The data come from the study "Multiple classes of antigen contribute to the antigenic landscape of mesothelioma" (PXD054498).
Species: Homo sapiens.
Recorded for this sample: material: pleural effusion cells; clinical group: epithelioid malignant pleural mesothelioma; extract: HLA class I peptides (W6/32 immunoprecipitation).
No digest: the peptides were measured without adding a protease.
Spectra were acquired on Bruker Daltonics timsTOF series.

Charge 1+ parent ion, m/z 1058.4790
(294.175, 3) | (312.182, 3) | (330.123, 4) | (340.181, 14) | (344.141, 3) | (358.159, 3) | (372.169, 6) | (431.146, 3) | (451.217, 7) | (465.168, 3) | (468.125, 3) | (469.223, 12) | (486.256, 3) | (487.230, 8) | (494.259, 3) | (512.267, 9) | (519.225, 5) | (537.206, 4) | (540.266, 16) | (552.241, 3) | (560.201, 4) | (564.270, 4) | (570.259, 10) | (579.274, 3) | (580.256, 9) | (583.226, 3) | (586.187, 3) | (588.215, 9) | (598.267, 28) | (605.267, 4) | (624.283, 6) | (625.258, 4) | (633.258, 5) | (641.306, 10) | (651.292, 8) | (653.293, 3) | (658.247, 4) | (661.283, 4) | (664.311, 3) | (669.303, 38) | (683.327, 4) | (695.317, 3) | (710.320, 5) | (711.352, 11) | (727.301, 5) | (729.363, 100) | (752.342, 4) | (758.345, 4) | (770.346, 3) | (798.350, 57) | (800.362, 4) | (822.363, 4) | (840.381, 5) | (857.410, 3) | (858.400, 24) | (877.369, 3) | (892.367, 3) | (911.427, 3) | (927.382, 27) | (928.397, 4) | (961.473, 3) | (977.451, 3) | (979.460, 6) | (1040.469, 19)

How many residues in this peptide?
9 amino acid residues.

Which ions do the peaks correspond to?
b3 (330.123), EPI internal (340.181), y3-18 (372.169), EEPI internal (469.223), a5 (512.267), y4 (519.225), b5 (540.266), PIEEE internal (598.267), a6 (641.306), b6-18 (651.292), b6 (669.303), y6-18 (711.352), y6 (729.363), a7 (770.346), b7 (798.350), y7-18 (840.381), y7 (858.400), b8 (927.382), b8 M+1 (928.397), parent-18 (1040.469)

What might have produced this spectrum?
{"AEEPIEEEL": 0.98}